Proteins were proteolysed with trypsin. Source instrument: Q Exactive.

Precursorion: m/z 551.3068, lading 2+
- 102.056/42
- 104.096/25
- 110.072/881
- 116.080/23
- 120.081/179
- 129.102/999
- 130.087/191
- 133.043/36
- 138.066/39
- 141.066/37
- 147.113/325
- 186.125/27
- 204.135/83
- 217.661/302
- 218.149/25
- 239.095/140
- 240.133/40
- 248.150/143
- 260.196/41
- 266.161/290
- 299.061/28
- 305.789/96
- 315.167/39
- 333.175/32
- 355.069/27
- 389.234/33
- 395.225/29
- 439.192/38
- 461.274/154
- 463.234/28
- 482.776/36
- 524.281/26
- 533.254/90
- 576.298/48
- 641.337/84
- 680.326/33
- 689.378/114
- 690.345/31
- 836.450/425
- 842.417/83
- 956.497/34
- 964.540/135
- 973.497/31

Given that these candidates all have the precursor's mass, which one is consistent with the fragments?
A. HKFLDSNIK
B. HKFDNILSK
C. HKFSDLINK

Candidate A, HKFLDSNIK. How many b and y ions does each candidate match? 11 for A, 6 for B and 6 for C.

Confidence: 0.99
Annotated peaks: 110.072 -> immonium H, 120.081 -> immonium F, 129.102 -> y1-H2O, 130.087 -> y1-NH3, 147.113 -> y1, 248.150 -> b2-H2O, 260.196 -> y2, 266.161 -> b2, 315.167 -> SNI internal, 395.225 -> b3-H2O, 461.274 -> y4, 482.776 -> y8²⁺, 576.298 -> y5, 641.337 -> b5, 689.378 -> y6, 836.450 -> y7, 842.417 -> b7, 964.540 -> y8